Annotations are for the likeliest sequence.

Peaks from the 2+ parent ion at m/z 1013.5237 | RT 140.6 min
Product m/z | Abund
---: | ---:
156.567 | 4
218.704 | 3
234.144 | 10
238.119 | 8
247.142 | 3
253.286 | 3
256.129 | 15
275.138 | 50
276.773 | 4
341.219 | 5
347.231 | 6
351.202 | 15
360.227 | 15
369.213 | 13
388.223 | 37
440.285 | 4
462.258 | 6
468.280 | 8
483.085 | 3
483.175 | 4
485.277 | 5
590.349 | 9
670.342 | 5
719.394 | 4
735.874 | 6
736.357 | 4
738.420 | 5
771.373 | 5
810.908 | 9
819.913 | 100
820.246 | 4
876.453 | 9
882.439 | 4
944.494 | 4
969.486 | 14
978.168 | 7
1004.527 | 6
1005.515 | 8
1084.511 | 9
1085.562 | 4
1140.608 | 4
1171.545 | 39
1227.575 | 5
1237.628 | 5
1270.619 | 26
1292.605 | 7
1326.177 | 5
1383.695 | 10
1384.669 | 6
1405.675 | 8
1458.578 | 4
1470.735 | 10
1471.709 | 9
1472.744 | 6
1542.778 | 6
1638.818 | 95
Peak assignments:
m/z 234.14: y2
m/z 238.12: PAS-H2O internal
m/z 247.14: a2
m/z 256.13: PAS internal
m/z 275.14: b2
m/z 347.23: y3
m/z 360.23: a3
m/z 369.21: IPAS internal
m/z 388.22: b3
m/z 462.26: y4
m/z 468.28: PASLV internal
m/z 485.28: b4
m/z 590.35: y5
m/z 719.39: y6
m/z 735.87: y13²⁺
m/z 738.42: b7-H2O
m/z 810.91: y15-H2O²⁺
m/z 819.91: y15²⁺
m/z 876.45: y16²⁺
m/z 969.49: y8
m/z 1084.51: y9
m/z 1171.55: y10
m/z 1270.62: y11
m/z 1383.70: y12
m/z 1470.74: y13
m/z 1638.82: y15
Likeliest peptide: [Formyl]-VFIPASLVSDSYEKDLSK
Estimated confidence: 0.85
Modified residues: formylation on the N-terminus | Formula: C92H144N20O31 | Matched intensity: 76% | Cleavages seen: 14 of 17 | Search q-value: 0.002

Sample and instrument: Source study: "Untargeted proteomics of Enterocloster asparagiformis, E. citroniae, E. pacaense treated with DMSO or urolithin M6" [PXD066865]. The enzyme used for digestion was trypsin. Measurements were performed with Orbitrap Fusion as the instrument.